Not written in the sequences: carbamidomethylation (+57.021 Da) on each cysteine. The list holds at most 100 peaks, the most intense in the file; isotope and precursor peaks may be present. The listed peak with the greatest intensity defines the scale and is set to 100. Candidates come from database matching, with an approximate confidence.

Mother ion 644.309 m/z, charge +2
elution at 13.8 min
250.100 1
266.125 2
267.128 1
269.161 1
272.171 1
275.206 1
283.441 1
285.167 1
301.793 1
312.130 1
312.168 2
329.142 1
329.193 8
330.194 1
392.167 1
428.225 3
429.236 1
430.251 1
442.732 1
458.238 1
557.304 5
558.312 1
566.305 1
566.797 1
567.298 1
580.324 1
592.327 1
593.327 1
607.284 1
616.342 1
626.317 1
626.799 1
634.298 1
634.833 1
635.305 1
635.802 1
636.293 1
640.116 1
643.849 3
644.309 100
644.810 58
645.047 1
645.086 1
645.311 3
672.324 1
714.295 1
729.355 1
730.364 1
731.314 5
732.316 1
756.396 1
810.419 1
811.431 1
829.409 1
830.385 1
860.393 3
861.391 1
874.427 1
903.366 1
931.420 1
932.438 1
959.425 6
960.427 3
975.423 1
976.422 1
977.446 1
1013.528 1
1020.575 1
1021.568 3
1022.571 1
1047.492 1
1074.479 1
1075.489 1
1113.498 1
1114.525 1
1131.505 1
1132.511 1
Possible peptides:
#1 GRVDMGDVEPGR | 99%
Calculated mass: 1286.6037 Da | Bonds covered: 9 of 11 | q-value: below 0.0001 | Neutral mass: 1286.603 Da | Residues whose order the peaks leave open: G1-R2, P10-G11
Peak labels:
| m/z | ion |
|---|---|
| 312.168 | y3-NH3 |
| 329.193 | y3 |
| 330.194 | y3 13C |
| 428.225 | b4 |
| 458.238 | y4 |
| 557.304 | y5 |
| 558.312 | y5 13C |
| 607.284 | y11-NH3^2 |
| 635.305 | precursor-H2O^2 |
| 635.802 | precursor-H2O^2 13C |
| 644.309 | precursor^2 |
| 644.810 | precursor^2 13C |
| 645.311 | precursor^2 13C2 |
| 672.324 | y6 |
| 714.295 | b7-NH3 |
| 729.355 | y7 |
| 730.364 | y7 13C |
| 731.314 | b7 |
| 732.316 | b7 13C |
| 830.385 | b8 |
| 860.393 | y8 |
| 861.391 | y8 13C |
| 959.425 | b9 |
| 960.427 | b9 13C |
| 975.423 | y9 |
| 976.422 | y9 13C |
| 1074.479 | y10 |
| 1075.489 | y10 13C |
| 1113.498 | b11 |

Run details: Taxon: Myxococcus xanthus DK 1622. Sample conditions: strain: DK1622 background; material: cells. Protease: trypsin. Tandem mass spectra were obtained on Orbitrap Exploris 480 by means of HCD fragmentation.